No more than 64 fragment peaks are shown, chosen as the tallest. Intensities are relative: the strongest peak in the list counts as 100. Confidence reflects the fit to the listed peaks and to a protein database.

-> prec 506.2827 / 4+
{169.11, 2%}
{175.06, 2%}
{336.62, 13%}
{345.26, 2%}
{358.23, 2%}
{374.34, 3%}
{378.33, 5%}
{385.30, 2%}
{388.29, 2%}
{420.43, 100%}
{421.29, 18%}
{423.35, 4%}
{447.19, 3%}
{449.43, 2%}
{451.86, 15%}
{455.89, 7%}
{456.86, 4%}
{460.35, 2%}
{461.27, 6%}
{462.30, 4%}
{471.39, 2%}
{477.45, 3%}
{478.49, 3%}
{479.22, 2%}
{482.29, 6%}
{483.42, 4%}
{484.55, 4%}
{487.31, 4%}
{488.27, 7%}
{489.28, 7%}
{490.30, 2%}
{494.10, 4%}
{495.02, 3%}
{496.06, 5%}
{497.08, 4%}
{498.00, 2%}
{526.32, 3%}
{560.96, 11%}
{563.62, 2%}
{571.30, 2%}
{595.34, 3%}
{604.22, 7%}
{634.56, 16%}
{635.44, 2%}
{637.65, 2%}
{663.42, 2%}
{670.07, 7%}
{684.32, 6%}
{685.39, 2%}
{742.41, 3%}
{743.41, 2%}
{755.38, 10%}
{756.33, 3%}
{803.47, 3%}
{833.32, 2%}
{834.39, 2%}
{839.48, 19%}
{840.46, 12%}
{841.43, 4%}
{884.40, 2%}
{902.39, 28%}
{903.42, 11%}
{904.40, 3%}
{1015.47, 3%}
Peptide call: LVEN(deam)GAVAFIPAPFLHAVR (prob. 75%)
Peaks accounted for:
175.06: y1
336.62: y9³⁺
345.26: y3
420.43: y7²⁺
451.86: b9²⁺
482.29: y4
560.96: y10²⁺
595.34: y5
634.56: y11²⁺
670.07: y12²⁺
684.32: b7
685.39: b7 isotope
742.41: y6
743.41: y6 isotope
755.38: b8
756.33: b8 isotope
839.48: y7
840.46: y7 isotope
902.39: b9
903.42: b9 isotope
1015.47: b10

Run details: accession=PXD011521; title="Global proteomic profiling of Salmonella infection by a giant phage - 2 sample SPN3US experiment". The study profiles the proteome of Salmonella enterica serovar Typhimurium cells infected with the giant phage SPN3US. It compares them with an uninfected culture at 20 minutes post infection. Each sample's gel lane was cut into six slices that were analysed separately. Cells pelleted and boiled in SDS buffer; SDS-PAGE with six gel slices per lane; TCEP reduction, iodoacetamide alkylation, trypsin digestion; label-free HPLC-ESI-MS/MS on an LTQ Orbitrap Velos Pro. Proteins were subjected to digestion with trypsin. Run on LTQ Orbitrap Velos. The fragment scans are low resolution (about ±0.5 m/z).